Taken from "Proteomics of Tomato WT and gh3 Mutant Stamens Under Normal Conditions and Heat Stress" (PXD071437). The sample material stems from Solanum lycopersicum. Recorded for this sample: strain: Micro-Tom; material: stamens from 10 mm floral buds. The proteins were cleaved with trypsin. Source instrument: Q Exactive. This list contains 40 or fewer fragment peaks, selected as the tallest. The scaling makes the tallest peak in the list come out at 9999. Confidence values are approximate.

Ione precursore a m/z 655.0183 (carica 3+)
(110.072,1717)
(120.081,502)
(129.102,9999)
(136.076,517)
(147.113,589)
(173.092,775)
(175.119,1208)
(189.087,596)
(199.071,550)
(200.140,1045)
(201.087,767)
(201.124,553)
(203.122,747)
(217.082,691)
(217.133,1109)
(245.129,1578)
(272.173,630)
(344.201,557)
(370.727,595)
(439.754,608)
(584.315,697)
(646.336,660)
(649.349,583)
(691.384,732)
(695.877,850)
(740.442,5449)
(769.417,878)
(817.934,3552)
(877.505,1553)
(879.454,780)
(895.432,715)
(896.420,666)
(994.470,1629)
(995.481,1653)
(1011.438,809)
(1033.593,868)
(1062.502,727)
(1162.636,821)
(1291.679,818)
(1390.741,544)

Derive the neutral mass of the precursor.
1962.033 Da, found by subtracting 1.00728 from the m/z and multiplying the difference by 3.

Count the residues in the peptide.
17 residues in total.

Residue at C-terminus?
Arginine, R.

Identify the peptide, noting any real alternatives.
- EAKPFVEEGVHPQNLIR (prob. 0.99)

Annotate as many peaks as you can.
110.072 [Imm-H]; 120.081 [Imm-F]; 173.092 [a2+]; 175.119 [y1+]; 200.140 [internal AK]; 201.087 [b2+]; 217.133 [internal PF-CO]; 245.129 [internal PF]; 344.201 [internal PFV]; 370.727 [y6++]; 649.349 [prec-NH3+++]; 695.877 [y12++]; 740.442 [y6+]; 769.417 [y13++]; 817.934 [y14++]; 877.505 [y7+]; 1033.593 [y9+]; 1162.636 [y10+]; 1291.679 [y11+]; 1390.741 [y12+]

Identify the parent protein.
T-complex protein 1 subunit eta (LOC101247034, A0A3Q7GYZ2), residues 110 to 126.

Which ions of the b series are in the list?
b2.

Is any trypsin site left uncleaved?
Missed cleavages: none.